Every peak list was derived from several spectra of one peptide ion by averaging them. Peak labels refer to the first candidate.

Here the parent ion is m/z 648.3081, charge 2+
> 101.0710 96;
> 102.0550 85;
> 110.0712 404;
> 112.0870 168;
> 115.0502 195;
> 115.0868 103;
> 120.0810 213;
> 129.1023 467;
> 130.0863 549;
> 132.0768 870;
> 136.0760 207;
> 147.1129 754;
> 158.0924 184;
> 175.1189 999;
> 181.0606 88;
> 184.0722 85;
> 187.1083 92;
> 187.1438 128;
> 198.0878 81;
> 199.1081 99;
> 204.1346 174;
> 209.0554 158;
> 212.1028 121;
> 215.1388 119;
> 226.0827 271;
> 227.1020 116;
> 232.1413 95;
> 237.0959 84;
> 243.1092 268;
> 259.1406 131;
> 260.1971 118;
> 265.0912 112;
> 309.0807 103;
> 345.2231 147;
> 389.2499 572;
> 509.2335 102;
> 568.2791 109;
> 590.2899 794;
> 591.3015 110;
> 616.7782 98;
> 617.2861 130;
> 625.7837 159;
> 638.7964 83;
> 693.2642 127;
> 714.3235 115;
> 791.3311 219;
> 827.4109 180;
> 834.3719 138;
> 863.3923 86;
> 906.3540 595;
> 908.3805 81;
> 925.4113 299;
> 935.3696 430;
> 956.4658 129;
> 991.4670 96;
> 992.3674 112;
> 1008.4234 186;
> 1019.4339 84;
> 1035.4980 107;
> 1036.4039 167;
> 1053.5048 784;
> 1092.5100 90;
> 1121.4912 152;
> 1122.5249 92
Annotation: y1 = 147.1129, y2 = 260.1971, y6 = 714.3235, y7 = 827.4109, y8 = 956.4658, y9 = 1053.5048, b2 = 243.1092, b8 = 935.3696, y1-H2O = 129.1023, y1-NH3 = 130.0863, y9-H2O = 1035.4980, b2-NH3 = 226.0827, PELSE[Cation:Na]D internal = 693.2642, Imm-Q = 101.0710, Imm-E = 102.0550
Plausible peptides:
- NQPELSEDTIK plus a sodium ion in place of a proton (+21.982 Da), site not determined 0.99
From protein: Phosphoenolpyruvate carboxylase (ppc, P00864)
Position in protein: 113-123
Taxon: Escherichia coli

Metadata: The sample material stems from Escherichia coli. Note that fragmentation was by HCD.